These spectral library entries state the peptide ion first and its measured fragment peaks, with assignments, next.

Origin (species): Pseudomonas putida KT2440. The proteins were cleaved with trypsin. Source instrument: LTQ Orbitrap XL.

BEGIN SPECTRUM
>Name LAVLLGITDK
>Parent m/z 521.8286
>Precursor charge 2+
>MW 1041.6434
84.081 12 imm. K-NH3
86.097 100 imm. L/I
120.081 4
129.102 29 y1-H2O
136.075 10
147.113 8 y1
157.133 46 a2
185.128 74 b2
185.164 17 internal-VL-CO
213.159 9 internal-VL
239.175 8
262.138 2 y2
284.195 38 b3
363.187 20 y3
369.284 2 a4
397.282 4 b4
432.238 2
533.292 42 y5
554.186 2
646.376 48 y6
683.230 2
759.459 39 y7
858.523 29 y8
929.560 9 y9
END SPECTRUM
Reliability: 99%